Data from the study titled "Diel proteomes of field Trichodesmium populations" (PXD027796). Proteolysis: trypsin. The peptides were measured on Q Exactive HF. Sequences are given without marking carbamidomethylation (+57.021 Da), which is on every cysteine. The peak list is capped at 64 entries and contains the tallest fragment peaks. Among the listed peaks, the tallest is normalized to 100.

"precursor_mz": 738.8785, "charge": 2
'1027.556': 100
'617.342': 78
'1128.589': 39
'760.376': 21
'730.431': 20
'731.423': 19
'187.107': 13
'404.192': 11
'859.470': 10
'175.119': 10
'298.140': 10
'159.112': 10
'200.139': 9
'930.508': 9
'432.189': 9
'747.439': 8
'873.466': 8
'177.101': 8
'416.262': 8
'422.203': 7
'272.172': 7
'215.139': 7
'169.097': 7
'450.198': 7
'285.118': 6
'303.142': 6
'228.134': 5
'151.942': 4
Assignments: 169.10 is internal PA; 175.12 is y(1); 272.17 is y(2); 298.14 is internal PAE; 422.20 is a(5); 432.19 is b(5)-H2O; 450.20 is b(5); 617.34 is y(5); 730.43 is y(6); 859.47 is y(7); 930.51 is y(8); 1027.56 is y(9)
Sequences that fit:
1) GSGFTPAEIPFTPR (high, 99%)
Mods: none
Formula: C68H101N17O20
Precursor mass error: +1.1 ppm
Share of listed intensity explained: 60%
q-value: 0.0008